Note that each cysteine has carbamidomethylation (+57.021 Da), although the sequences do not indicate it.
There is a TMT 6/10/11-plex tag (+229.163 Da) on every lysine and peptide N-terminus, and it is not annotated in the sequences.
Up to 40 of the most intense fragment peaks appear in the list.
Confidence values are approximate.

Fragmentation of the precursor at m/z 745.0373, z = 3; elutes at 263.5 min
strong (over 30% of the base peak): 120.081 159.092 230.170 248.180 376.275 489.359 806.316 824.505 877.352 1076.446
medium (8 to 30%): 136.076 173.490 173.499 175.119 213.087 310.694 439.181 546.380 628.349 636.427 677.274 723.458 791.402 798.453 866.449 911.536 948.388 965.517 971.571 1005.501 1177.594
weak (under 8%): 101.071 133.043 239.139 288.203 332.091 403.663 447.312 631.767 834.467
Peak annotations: y1 +K (376.275); y2 +L (489.359); y3 +F (636.427); y4 +S (723.458); y5 +T (824.505); y6 +F (971.571); b4 (677.274); b5 +E (806.316); b6 +A (877.352); b7 +A (948.388); b8 +Q (1076.446); imm. Q (101.071); imm. F (120.081); imm. C(cam) (133.043); imm. W (159.092); whole tag (230.170)
First choice: DCGDEAAQWFTSFLK
Probability correct: 0.99
Formula: C95[13C]8H151N21[15N]2O30S
Monoisotopic mass: 2232.0927 Da
Share of listed intensity explained: 69%
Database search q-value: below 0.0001
Neutral mass: 2232.090 Da

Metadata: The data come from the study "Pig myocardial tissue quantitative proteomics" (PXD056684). The sample was taken from Sus scrofa domesticus. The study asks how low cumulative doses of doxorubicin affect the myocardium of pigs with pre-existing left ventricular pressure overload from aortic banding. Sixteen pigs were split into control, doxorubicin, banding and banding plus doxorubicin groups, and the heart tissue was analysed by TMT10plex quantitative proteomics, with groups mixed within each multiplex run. enzyme=trypsin. MS instrument: Orbitrap Fusion | fragmentation: HCD.